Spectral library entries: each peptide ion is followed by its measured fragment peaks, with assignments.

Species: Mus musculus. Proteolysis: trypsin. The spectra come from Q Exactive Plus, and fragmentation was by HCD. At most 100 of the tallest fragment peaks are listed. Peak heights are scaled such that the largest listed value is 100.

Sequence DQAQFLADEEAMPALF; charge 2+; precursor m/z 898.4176
133.061 6
136.076 6
141.102 26 int PA-CO
157.133 7 int LA-CO
158.817 4
164.098 5
166.086 14 y1
169.098 100 int PA
175.119 5
185.129 11 int LA
191.853 4
199.183 4
200.103 6 int QA
203.964 4
244.093 21 b2
246.154 5
253.615 5
254.187 5
279.171 44 y2
282.182 63 int PAL
300.137 8 int AMP
315.131 14 b3
332.158 6
413.221 6 int MPAL
443.188 7 b4
445.158 10 int ADEE
447.263 68 y4
458.209 5
498.787 5
558.242 6
575.285 6
578.298 7 y5
590.258 13 b5
686.318 6 b6-NH3
703.346 14 b6
774.384 5 b7
777.396 12
976.499 5
1001.425 8 b9-NH3
1218.528 25 b11
1349.570 8 b12
1512.298 6
1628.895 5
Confidence: almost certain, 99%

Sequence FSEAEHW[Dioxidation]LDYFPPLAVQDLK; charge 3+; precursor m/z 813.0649
169.098 9
175.120 7
183.150 7 int PL-CO
185.165 4
187.145 9
199.181 13
201.125 5
203.122 5
207.114 6 a2
211.145 6 int PL
213.160 5
215.140 7
217.134 7
226.119 5
227.176 8
231.116 7
232.141 8
235.109 5 b2
240.135 8
242.150 4
251.102 5
256.130 5
260.198 43 y2
270.145 9
280.131 5
282.182 5 int PLA
283.145 6
297.154 4
298.140 9
308.198 8 int PPL
309.155 5
327.168 7
344.146 4
355.234 4
369.178 14
379.234 9 int PPLA
381.250 5 int PLAV
425.253 5
440.212 6
442.269 19 y8++
453.249 7
478.304 8 int PPLAV
490.794 97 y9++
497.239 5
503.282 6 y4
504.280 7
553.317 4
554.260 6
574.242 13 b9++
584.249 9 int HW[Dioxidation]LD
602.356 11 y5
606.359 4 int PPLAVQ
624.338 7 int PLAVQD
625.259 8
641.775 6
653.325 6
659.388 13
660.386 14
673.393 13 y6
701.294 5 b6
712.427 10
721.390 43
753.401 4
758.455 9
784.337 5
786.466 12 y7
834.469 7
852.486 5
871.538 4
872.542 14
883.526 61 y8
913.363 5
919.356 7 b7
934.452 6
935.456 10
970.611 12
971.610 28
980.579 100 y9
1000.397 8
1032.447 8 b8
1048.530 5
1127.692 11
1128.682 6
1147.471 40 b9
1149.492 11
1163.478 5
1164.470 6
1183.710 5
1184.732 22
1255.764 7
1282.550 11
1293.527 4
1310.534 41 b10
1312.527 13
1397.670 7
1398.669 10
1429.612 9 a11
1430.617 11 a11 iso1
1440.608 4
1457.605 36 b11
Confidence: highly likely, 90%